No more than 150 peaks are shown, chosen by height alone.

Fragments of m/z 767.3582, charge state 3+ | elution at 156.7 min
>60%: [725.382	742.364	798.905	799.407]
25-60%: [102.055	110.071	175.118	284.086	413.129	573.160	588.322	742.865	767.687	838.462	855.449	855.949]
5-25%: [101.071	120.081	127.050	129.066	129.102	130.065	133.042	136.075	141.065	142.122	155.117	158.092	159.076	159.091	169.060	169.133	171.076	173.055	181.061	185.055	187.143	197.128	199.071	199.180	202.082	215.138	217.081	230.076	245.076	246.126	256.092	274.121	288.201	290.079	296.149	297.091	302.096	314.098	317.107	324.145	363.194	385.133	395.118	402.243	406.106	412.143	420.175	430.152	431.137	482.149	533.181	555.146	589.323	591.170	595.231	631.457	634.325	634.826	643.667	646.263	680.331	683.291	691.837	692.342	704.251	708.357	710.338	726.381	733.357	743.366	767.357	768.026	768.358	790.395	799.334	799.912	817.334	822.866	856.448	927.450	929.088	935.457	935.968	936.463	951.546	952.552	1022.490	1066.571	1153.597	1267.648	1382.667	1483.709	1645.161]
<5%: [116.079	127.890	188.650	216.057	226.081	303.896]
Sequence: EGDEC[Carbamidomethyl]ILTDNSDLIHWNIR
Chance of being right: 0.99
Mods: carbamidomethylation on C5
Chemical formula: C97H150N28O35S
Precursor error: -0.5 ppm
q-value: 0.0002
Observed mass: 2299.053 Da
Stretches of unproven order: E1-D3
Fragment matches: 102.055: a(1), 110.071: Imm-H, 133.042: Imm-C(cam), 158.092: y(1)-17, 159.076: a(2), 159.091: Imm-W, 169.060: b(2)-18, 173.055: int. GD, 175.118: y(1), 187.143: int. LT-28, 197.128: int. LT-18, 199.071: int. TD-18, 202.082: int. NS, 215.138: int. LT, 217.081: int. TD, 230.076: int. DN, 245.076: int. DE, 246.126: int. C[Carbamidomethyl]I-28, 274.121: int. C[Carbamidomethyl]I, 284.086: b(3)-18, 288.201: y(2), 290.079: int. EC[Carbamidomethyl], 296.149: int. HW-28, 302.096: b(3), 317.107: int. DNS, 324.145: int. HW, 363.194: y(5)(2+), 402.243: y(3), 413.129: b(4)-18, 431.137: b(4), 573.160: b(5)-18, 588.322: y(4), 589.323: y(4) iso1, 591.170: b(5), 634.325: y(10)(2+), 634.826: y(10)(2+) iso1, 691.837: y(11)(2+), 692.342: y(11)(2+) iso1, 704.251: b(6), 708.357: y(5)-17, 725.382: y(5), 726.381: y(5) iso1, 733.357: y(12)-18(2+), 742.364: y(12)(2+), 742.865: y(12)(2+) iso1, 743.366: y(12)(2+) iso2, 767.357: parent(3+), 767.687: parent(3+) iso1, 768.026: parent(3+) iso2, 768.358: parent(3+) iso3, 790.395: y(13)-17(2+), 798.905: y(13)(2+), 799.334: b(7)-18, 799.407: y(13)(2+) iso1, 799.912: y(13)(2+) iso2, 817.334: b(7), 838.462: y(6), 855.449: y(14)(2+), 855.949: y(14)(2+) iso1, 856.448: y(14)(2+) iso2, 935.457: y(15)(2+), 951.546: y(7), 952.552: y(7) iso1, 1066.571: y(8), 1153.597: y(9), 1267.648: y(10), 1382.667: y(11), 1483.709: y(12)

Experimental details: The origin of the sample is Brugia malayi. The sample: material: whole worms; time: adult male; treatment: PNGase F deglycosylation in 18O water; extract: total tryptic peptides (no enrichment). Enzyme: trypsin. The peptides were measured on Q Exactive.